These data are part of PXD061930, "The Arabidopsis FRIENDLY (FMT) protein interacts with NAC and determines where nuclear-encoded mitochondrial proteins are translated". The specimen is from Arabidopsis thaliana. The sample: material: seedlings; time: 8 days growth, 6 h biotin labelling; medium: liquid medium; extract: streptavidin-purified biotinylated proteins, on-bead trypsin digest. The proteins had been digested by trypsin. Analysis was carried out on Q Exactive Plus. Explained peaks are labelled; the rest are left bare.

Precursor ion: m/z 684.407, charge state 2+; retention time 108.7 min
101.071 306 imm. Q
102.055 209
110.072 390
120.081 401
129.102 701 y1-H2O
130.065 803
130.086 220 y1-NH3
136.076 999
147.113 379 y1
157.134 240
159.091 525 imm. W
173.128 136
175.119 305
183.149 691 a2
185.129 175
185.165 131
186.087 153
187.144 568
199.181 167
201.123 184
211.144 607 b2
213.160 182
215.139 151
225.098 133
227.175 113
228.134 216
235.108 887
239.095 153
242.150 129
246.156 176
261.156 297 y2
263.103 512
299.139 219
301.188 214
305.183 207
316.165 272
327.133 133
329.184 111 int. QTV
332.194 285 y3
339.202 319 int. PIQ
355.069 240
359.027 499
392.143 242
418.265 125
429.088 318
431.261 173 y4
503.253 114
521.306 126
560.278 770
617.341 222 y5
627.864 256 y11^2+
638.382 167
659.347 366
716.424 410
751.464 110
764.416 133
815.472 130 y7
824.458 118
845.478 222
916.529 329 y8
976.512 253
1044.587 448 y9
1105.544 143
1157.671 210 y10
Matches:
  IPIQTVVWVANK 0.99
Modifications: none
Formula: C65H106N16O16
Monoisotopic mass: 1366.7973 Da
Matched intensity: 32%
Bonds covered: 10 of 11
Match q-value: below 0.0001